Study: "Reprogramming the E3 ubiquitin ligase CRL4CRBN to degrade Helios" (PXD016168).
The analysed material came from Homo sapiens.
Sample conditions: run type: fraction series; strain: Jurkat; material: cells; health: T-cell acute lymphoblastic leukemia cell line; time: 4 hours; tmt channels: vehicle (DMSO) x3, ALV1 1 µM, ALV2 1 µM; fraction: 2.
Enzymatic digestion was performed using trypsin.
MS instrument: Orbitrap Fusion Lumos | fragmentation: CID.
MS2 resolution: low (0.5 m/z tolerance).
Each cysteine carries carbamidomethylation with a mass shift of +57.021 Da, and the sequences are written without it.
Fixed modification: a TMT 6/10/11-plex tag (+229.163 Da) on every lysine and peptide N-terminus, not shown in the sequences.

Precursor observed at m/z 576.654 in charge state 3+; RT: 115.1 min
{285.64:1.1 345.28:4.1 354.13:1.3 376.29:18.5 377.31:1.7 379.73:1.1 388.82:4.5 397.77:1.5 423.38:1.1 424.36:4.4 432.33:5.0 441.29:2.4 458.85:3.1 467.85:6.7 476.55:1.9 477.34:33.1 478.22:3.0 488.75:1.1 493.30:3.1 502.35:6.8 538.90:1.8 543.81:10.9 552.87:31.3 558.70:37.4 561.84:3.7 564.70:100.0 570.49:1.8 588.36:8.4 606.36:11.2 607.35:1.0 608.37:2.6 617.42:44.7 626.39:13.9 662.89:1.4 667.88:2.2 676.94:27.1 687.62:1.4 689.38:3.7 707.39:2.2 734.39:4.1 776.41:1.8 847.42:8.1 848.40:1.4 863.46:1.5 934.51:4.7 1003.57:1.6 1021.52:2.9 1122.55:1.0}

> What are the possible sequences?
FLDEISSTETK
Match probability: 99%
Competing matches: -

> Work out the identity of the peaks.
376.29: y1, 388.82: y5-H2O^2, 424.36: b5^2, 432.33: y6-H2O^2, 441.29: y6^2, 458.85: b6-H2O^2, 467.85: b6^2, 477.34: y2, 478.22: y2 iso1, 502.35: b7-H2O^2, 552.87: b8-H2O^2, 561.84: b8^2, 588.36: y3-H2O, 606.36: y3, 607.35: y3 iso1, 617.42: b9-H2O^2, 626.39: b9^2, 689.38: y4-H2O, 707.39: y4, 734.39: b4, 847.42: b5, 848.40: b5 iso1, 934.51: b6, 1021.52: b7, 1122.55: b8